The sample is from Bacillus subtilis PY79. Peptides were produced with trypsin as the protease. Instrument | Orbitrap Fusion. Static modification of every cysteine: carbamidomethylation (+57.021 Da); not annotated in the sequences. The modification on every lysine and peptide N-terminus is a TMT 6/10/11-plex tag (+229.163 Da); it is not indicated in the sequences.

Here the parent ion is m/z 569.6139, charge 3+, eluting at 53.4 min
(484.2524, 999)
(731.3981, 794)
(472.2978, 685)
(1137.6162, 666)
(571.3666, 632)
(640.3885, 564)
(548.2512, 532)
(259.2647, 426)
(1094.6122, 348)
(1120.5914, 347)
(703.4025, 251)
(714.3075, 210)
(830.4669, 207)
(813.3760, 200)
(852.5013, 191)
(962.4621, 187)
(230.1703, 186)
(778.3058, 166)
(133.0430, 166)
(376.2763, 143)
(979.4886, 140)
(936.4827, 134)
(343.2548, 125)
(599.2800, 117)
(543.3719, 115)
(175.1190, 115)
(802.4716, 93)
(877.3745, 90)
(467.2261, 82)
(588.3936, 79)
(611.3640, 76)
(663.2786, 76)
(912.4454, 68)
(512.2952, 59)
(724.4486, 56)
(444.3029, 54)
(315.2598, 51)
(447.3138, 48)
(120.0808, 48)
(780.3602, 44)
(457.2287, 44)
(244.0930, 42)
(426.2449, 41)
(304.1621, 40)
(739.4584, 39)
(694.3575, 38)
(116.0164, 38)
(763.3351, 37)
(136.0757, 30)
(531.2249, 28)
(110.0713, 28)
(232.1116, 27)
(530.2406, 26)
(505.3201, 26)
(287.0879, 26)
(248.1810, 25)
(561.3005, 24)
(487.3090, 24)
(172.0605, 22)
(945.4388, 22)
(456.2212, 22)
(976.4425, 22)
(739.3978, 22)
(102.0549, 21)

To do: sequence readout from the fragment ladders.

Given a precursor m/z of 569.6139 and a charge of 3+, the neutral mass equals 1705.820 Da.

y series, read from the C-terminus, starting from water plus a proton (19.018):
y1 175.1190: +156.1012 = R
y2 304.1621: +129.0431 = E
y4 548.2512: +244.0891 = a gap that may be D + E, or M(+15.99) + P (this step gives no order)
y5 663.2786: +115.0274 = D
y6 778.3058: +115.0272 = D
y7 877.3745: +99.0687 = V
y8 976.4425: +99.0680 = V
Going from the last y ion to the whole peptide (MH+): 730.38 = a gap (residues unknown)

Reading the b ions from the N-terminus, with a proton (1.007) as the start:
b1 343.2548: +342.2475 = L/I with the terminal +229.16
b2 472.2978: +129.0430 = E
b3 571.3666: +99.0688 = V
b4 731.3981: +160.0315 = C(+57.02)
b5 830.4669: +99.0688 = V

Result: LEVCVVDD[244.0891 Da]ER, incomplete where a mass is shown. Each L may be isoleucine.

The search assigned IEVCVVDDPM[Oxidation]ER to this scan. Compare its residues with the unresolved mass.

244.0891 = PM[Oxidation] (calculated 244.088)
The peptide's calculated mass is 1705.822 Da.

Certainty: firm
Assignments: y1 at 175.1190; y2 at 304.1621; y4 at 548.2512; y5 at 663.2786; y6 at 778.3058; y7 at 877.3745; y8 at 976.4425; b1 at 343.2548; b2 at 472.2978; b3 at 571.3666; b4 at 731.3981; b5 at 830.4669; y4-CH4SO at 484.2524; y4-H2O at 530.2406; y4-NH3 at 531.2249; y5-CH4SO at 599.2800; y6-CH4SO at 714.3075; y7-CH4SO at 813.3760; y8-CH4SO at 912.4454; a1 at 315.2598; a2 at 444.3029; a3 at 543.3719; a4 at 703.4025; a5 at 802.4716; immonium E at 102.0549; immonium C(cam) at 133.0430; whole tag at 230.1703